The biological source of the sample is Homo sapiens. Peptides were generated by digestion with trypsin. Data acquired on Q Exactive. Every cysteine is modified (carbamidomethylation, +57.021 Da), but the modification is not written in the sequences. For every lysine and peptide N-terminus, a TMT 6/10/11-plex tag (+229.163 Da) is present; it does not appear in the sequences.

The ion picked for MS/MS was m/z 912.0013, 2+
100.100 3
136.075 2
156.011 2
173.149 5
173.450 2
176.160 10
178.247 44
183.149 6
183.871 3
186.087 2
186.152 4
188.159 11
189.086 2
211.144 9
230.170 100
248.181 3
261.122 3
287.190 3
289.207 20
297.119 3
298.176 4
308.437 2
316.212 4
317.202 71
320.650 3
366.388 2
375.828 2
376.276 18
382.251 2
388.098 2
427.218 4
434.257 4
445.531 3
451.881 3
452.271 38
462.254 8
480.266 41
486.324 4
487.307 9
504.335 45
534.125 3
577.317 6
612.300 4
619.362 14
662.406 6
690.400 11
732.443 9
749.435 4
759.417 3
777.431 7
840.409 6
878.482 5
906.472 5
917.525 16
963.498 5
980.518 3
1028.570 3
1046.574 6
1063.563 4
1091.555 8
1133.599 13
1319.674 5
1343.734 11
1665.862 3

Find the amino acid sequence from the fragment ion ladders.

For the precursor at m/z 912.0013 in charge state 2+, the neutral mass is 1821.988 Da.

y series (read from the C-terminus; start 19.018, water plus a proton):
y1 376.276: +357.258 = K(+229.16)
y2 504.335: +128.059 = Q
y3 619.362: +115.027 = D
y4 732.443: +113.081 = L/I
y6 917.525: +185.082 = a gap that may be A + N, or G + Q (this step gives no order)
y7 1046.574: +129.049 = E
y8 1133.599: +87.025 = S
y10 1343.734: +210.135 = a gap that may be L/I + P (this step gives no order)
What remains between the final y ion and the whole peptide (MH+)? 479.26 = a gap that may be S + Y, after taking off the terminal +229.16 (this step gives no order)

b series, N-terminal residue first, counted from a proton (1.007):
b1 317.202: +316.195 = S with the terminal +229.16
b2 480.266: +163.064 = Y
b3 577.317: +97.051 = P
b4 690.400: +113.083 = L/I
b5 777.431: +87.031 = S
b6 906.472: +129.041 = E
b7 963.498: +57.026 = G
b8 1091.555: +128.057 = Q
b10 1319.674: +228.119 = a gap that may be D + L/I, or E + V (this step gives no order)
The last b ion falls 485.31 short of MH+ minus water, which corresponds to a gap that may be K(+229.16) + Q (this step gives no order)

The matching sequence is SYPLSEGQLDQK, which has a calculated mass of 1821.988 Da. Note that the steps do not separate L from I.

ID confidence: secure
Annotation: 230.170 is intact tag, 317.202 is b1, 504.335 is y2, 480.266 is b2, 452.271 is a2, 289.207 is a1, 376.276 is y1, 917.525 is y6, 619.362 is y3, 1133.599 is y8, 690.400 is b4, 1343.734 is y10, 487.307 is y2-NH3, 732.443 is y4, 211.144 is PL internal, 462.254 is b2-H2O, 1091.555 is b8, 777.431 is b5, 577.317 is b3, 183.149 is PL-CO internal, 662.406 is a4, 1046.574 is y7, 1319.674 is b10, 878.482 is a6, 906.472 is b6, 963.498 is b7, 1063.563 is a8, 749.435 is a5, 427.218 is PLSE internal, 298.176 is PLS internal, 486.324 is y2-H2O, 612.300 is PLSEGQ internal, 759.417 is b5-H2O, 261.122 is YP internal, 186.087 is GQ internal, 136.075 is imm. Y